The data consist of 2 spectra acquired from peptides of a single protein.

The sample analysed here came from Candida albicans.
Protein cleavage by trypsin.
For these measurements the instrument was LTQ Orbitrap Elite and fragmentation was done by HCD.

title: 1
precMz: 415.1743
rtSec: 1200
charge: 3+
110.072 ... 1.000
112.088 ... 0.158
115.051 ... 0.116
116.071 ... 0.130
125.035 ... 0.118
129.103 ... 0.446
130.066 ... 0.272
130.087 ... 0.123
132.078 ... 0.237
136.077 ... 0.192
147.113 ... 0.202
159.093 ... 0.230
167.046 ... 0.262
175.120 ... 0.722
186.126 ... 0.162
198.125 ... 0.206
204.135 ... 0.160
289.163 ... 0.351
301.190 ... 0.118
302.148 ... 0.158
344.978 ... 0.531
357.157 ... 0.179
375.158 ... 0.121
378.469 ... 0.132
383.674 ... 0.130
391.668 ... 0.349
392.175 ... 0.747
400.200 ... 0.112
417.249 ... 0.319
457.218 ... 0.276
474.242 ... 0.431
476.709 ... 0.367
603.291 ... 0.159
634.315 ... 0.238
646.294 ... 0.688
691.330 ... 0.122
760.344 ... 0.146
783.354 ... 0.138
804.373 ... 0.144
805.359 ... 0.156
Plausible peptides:
- NC(+57.02)WHGDGQNR	0.99
Ion assignments: 110.07 [Imm-H], 112.09 [Imm-R-NH3], 159.09 [Imm-W], 175.12 [y1], 289.16 [y2], 392.18 [y7²⁺], 400.20 [y3-NH3], 457.22 [y4-NH3], 474.24 [y4], 476.71 [y8-NH3²⁺], 646.29 [y6], 783.35 [y7]

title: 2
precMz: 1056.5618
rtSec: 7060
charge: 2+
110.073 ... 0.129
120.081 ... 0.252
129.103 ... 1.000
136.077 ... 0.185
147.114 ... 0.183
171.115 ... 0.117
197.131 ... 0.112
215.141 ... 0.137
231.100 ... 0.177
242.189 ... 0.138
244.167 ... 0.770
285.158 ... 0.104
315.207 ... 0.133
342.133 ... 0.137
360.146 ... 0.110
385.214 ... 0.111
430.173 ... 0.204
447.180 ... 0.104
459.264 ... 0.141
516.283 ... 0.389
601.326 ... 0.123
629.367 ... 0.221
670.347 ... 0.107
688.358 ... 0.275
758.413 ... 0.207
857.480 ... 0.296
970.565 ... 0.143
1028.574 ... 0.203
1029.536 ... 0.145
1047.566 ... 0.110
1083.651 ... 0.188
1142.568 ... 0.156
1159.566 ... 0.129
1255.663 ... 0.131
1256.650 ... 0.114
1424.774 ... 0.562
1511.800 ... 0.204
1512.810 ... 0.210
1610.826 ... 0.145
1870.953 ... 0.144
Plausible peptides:
- KITEESPEDLIVEIGGSAPK	0.99
Ion assignments: 129.10 [y1-H2O], 147.11 [y1], 171.12 [int IG], 197.13 [int IT-H2O], 215.14 [int IT], 231.10 [int TE], 242.19 [b2], 244.17 [y2], 315.21 [y3], 342.13 [int PED], 360.15 [int TEE], 385.21 [y4-NH3], 459.26 [y5], 516.28 [y6], 601.33 [b5], 629.37 [y7], 670.35 [b6-H2O], 688.36 [b6], 758.41 [y8], 857.48 [y9], 970.57 [y10], 1047.57 [prec-H2O²⁺], 1083.65 [y11], 1142.57 [b10], 1255.66 [b11], 1424.77 [y14], 1511.80 [y15], 1512.81 [y15+i], 1870.95 [y18]

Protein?
Carnitine O-acetyltransferase, mitochondrial (CAT2, Q5AMQ5).

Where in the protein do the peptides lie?
NCWHGDGQNR (310-319), KITEESPEDLIVEIGGSAPK (359-378).

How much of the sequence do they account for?
They cover 30 of 632 residues (5%).